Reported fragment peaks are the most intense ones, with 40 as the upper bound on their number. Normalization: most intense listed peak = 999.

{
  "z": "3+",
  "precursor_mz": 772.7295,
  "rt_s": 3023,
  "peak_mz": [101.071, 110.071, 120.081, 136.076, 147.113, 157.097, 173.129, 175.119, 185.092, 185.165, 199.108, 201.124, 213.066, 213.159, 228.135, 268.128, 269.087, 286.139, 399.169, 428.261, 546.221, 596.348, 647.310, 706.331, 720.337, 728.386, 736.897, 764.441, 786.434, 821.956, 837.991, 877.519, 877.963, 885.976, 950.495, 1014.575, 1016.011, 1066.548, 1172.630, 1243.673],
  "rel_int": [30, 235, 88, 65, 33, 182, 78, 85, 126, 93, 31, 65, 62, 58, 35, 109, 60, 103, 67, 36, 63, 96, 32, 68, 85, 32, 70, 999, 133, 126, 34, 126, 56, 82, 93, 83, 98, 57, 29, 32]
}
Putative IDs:
1) SPTMEQAVQTASAHLPAPAPVGR (prob. 99%)
Mods: none | Elemental formula: C99H162N30O32S | Monoisotopic mass: 2315.1692 Da | Mass error: -1.1 ppm | Matched intensity: 80% | Bond coverage: 14 of 22 | Protein: Protein LSM14 homolog A (Lsm14a, Q8K2F8) | Position in protein: 192-214 | Protein's organism: Mus musculus | Residues whose order the peaks leave open: S1-P2, Q9-T10, A11-A13, P16-A17, P18-A19, P20-G22
Ions assigned: y8 = 764.441, imm. H = 110.071, a2 = 157.097, y16++ = 786.434, b2 = 185.092, y17++ = 821.956, y9 = 877.519, b3-H2O = 268.128, b3 = 286.139, y20++ = 1016.011, y6 = 596.348, y19++ = 950.495, b14++ = 720.337, y1 = 175.119, y10 = 1014.575, y18++ = 885.976, y15++ = 736.897, b4-H2O = 399.169, b5 = 546.221, y21++ = 1066.548, y4 = 428.261, VQ internal = 228.135, y13 = 1243.673, y15-NH3++ = 728.386, PT internal = 199.108, imm. Q = 101.071

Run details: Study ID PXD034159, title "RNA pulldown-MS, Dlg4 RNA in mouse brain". Source organism: Mus musculus. The digest was prepared with trypsin. Data were collected on Q Exactive HF.